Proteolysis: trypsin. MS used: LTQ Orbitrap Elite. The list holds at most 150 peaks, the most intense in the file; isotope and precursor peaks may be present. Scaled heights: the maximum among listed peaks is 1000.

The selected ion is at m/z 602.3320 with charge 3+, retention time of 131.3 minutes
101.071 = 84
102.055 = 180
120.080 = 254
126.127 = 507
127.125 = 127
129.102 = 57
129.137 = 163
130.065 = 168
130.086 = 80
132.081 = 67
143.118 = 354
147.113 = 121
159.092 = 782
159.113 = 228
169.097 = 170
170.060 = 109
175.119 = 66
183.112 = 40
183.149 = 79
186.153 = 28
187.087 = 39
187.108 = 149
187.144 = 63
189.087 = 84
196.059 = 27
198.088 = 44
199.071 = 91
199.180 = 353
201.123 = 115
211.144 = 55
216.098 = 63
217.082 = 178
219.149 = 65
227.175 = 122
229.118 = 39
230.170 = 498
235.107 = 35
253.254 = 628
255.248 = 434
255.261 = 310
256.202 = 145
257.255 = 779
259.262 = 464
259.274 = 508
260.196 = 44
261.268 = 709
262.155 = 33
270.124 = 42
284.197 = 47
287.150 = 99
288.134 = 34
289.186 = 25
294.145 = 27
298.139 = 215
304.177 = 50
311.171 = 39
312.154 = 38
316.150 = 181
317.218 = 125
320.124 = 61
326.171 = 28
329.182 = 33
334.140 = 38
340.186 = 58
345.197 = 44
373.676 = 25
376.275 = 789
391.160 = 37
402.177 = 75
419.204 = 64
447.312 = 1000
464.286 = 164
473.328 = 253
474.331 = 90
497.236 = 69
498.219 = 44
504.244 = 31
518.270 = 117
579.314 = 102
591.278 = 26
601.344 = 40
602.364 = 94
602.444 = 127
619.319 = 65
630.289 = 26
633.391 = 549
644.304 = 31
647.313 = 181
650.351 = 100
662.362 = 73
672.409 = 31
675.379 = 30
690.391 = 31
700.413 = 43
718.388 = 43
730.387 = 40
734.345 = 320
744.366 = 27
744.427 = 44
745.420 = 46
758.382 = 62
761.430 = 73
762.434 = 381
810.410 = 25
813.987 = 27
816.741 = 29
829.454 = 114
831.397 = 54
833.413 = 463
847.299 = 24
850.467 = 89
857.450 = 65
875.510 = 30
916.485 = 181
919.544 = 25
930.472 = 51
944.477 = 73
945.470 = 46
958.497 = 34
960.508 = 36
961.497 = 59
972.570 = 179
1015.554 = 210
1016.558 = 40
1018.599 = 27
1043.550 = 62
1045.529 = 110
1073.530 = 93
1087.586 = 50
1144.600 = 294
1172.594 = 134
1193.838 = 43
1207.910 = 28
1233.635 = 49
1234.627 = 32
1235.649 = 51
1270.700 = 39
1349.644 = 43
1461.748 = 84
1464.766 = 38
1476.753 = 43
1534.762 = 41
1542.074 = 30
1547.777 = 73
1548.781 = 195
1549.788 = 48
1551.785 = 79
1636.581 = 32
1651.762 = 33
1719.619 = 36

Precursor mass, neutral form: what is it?
It comes to 1803.974 Da, via (m/z − 1.00728) × 3.

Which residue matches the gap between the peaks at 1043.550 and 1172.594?
Gap: 129.044 | Match: glutamate (E) | Residue mass: 129.043

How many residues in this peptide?
13 residues in total.

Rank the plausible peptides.
VSEVFRDPLEWAK(tmt)
Conf.: 99%

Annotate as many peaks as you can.
y1	376.275
y2	447.312
y3	633.391
y4	762.434
y5	875.510
y6	972.570
y10++	745.420
b2	187.108
b3	316.150
b6	718.388
b7	833.413
b8	930.472
b9	1043.550
b10	1172.594
y4-H2O	744.427
b2-H2O	169.097
b3-H2O	298.139
a2	159.113
a6	690.391
a9	1015.554
a10	1144.600
int DPL	326.171
int PLE	340.186
int FRD	419.204
int VFRD	518.270
immonium E	102.055
immonium F	120.080
immonium W	159.092
tag ion	230.170
reporter	126.127
reporter	127.125
reporter	129.137
a9 M+1	1016.558